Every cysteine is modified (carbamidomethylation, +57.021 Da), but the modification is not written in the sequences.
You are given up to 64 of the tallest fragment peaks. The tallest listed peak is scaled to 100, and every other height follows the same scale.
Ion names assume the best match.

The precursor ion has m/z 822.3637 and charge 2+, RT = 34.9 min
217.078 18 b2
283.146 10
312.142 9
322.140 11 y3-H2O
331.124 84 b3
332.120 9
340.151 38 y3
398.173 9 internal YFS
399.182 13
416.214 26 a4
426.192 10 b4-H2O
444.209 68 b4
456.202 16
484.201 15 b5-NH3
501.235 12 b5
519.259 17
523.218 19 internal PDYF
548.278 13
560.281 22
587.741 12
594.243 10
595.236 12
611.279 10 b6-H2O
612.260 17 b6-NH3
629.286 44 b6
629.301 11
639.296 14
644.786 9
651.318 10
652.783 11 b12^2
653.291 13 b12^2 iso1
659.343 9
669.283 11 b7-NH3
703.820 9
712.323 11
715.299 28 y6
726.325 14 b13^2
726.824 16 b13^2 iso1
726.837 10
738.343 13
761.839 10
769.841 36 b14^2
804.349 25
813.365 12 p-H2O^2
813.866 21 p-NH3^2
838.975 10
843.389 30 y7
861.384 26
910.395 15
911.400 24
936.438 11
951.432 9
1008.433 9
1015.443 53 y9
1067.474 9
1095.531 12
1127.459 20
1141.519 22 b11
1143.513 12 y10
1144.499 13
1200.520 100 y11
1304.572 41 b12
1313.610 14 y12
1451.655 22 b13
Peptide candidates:
1. SENLGQGDKPDYFSS - confident
Monoisotopic mass: 1642.7111 Da | Error: +1.1 ppm | Intensity explained: 66% | Cleavages seen: 11 of 14 | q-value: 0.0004 | Protein: Replication protein A 70 kDa DNA-binding subunit (RPA1, P27694) | Precursor neutral mass: 1642.713 Da | Cleavage: one end was not made by the enzyme | Stretches of unproven order: S1-E2, G7-D8, P10-D11

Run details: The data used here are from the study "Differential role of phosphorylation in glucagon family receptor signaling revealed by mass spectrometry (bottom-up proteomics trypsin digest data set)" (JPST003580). Sample species: Homo sapiens. Experimental condition: strain: FreeStyle 293-F; material: cells; treatment: glucagon (1-29); dose: 1 µM; time: 10 min. For digestion, trypsin was used.